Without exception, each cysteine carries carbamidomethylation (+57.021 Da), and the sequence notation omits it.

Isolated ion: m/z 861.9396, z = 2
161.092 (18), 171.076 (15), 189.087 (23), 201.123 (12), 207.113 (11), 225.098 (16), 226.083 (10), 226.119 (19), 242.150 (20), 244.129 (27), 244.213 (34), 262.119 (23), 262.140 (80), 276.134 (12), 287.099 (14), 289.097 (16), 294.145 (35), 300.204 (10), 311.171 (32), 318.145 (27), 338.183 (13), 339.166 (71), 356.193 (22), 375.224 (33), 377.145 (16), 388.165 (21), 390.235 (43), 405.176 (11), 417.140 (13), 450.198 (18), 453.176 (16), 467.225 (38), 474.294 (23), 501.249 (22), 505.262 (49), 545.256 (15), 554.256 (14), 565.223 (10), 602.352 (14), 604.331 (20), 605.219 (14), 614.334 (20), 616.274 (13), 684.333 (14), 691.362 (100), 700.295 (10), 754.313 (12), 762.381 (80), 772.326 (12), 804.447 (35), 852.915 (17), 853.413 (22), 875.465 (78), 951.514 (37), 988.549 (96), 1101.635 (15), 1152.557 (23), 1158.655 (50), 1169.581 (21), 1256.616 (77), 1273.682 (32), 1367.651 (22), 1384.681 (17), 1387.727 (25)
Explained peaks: 988.549: y_8; 762.381: y_6; 262.140: y_2; 875.465: y_7; 1158.655: y_10; 375.224: y_3; 1273.682: y_11; 318.145: b_3-H2O; 244.129: y_2-H2O; 1387.727: y_12; 189.087: b_2; 474.294: y_4; 501.249: int ICQV; 388.165: int CQV; 161.092: a_2; 450.198: b_4; 377.145: int FND; 171.076: b_2-H2O; 1101.635: y_9; 602.352: y_5; 605.219: b_6-NH3; 287.099: int NDG; 565.223: b_5
Call: TSFNDGLLICQVIDK
Match confidence: very strong, 99%
Mods: only the fixed ones
Chemical formula: C75H123N19O25S
Mass error: -0.7 ppm
Matched intensity: 42%
Bonds covered: 12 of 14
Residues whose order the peaks leave open: T1-S2, D14-K15

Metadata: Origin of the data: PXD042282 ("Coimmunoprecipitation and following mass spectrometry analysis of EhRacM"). The sample analysed here came from Entamoeba histolytica HM-1:IMSS. Sample conditions: strain: HM-1:IMSS; material: trophozoites; genotype: HA-EhRacM overexpression; treatment: DSP crosslinking; medium: BIS medium; extract: anti-HA co-immunoprecipitation eluate. The enzyme used for digestion was trypsin. Instrument of acquisition: Orbitrap Fusion Lumos.